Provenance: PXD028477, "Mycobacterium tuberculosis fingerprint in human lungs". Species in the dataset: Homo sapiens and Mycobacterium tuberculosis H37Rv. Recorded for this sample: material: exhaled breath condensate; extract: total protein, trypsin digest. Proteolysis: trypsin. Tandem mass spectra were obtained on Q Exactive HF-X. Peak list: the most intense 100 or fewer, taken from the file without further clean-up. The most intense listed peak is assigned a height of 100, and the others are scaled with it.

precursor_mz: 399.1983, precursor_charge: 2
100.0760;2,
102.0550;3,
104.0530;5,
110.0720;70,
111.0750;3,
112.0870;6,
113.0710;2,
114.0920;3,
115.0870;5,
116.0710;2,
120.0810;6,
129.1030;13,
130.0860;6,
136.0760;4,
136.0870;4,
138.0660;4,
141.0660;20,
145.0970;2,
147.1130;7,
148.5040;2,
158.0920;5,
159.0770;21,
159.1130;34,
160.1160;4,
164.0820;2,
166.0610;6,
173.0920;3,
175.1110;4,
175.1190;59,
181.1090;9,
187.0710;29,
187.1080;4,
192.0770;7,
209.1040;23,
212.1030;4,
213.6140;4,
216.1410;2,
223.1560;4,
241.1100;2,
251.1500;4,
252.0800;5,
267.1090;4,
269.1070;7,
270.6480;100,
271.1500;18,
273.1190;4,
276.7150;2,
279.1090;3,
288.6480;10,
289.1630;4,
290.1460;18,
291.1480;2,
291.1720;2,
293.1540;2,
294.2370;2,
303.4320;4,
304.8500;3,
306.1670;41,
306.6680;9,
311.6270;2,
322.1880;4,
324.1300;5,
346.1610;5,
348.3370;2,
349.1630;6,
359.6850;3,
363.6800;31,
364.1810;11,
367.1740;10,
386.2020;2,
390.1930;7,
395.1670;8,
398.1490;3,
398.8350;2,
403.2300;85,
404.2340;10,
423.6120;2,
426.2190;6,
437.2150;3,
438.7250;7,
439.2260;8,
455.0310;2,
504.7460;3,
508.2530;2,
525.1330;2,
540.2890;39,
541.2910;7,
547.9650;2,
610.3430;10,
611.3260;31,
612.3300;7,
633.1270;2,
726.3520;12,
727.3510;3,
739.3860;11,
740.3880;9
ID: ADAHLDR
Probability: 99%
Alternative assignments: none found
Intensity explained: 70%
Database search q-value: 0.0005
Source protein: Histidine-rich glycoprotein (HRG, P04196)
Location: 54-60
Neutral mass: 796.382 Da
Residues the ladder does not order: none
Fragment matches:
| m/z | ion |
|---|---|
| 175.1190 | y1 |
| 290.1460 | y2 |
| 403.2300 | y3 |
| 540.2890 | y4 |
| 270.6480 | y4++ |
| 611.3260 | y5 |
| 306.1670 | y5++ |
| 726.3520 | y6 |
| 363.6800 | y6++ |
| 187.0710 | b2 |
| 395.1670 | b4 |
| 508.2530 | b5 |
| 158.0920 | y1-NH3 |
| 273.1190 | y2-NH3 |
| 386.2020 | y3-NH3 |
| 159.0770 | a2 |
| 367.1740 | a4 |
| 390.1930 | prec-H2O++ |
| 181.1090 | AH-CO internal |
| 209.1040 | AH internal |
| 223.1560 | HL-CO internal |
| 251.1500 | HL internal |
| 322.1880 | AHL internal |
| 324.1300 | DAH internal |
| 437.2150 | DAHL internal |
| 110.0720 | immonium H |
| 112.0870 | immonium R-NH3 |
| 111.0750 | immonium H M+1 |
| 271.1500 | y4++ M+1 |
| 291.1480 | y2 M+1 |
| 306.6680 | y5++ M+1 |
| 364.1810 | y6++ M+1 |
| 404.2340 | y3 M+1 |
| 541.2910 | y4 M+1 |
| 612.3300 | y5 M+1 |
| 727.3510 | y6 M+1 |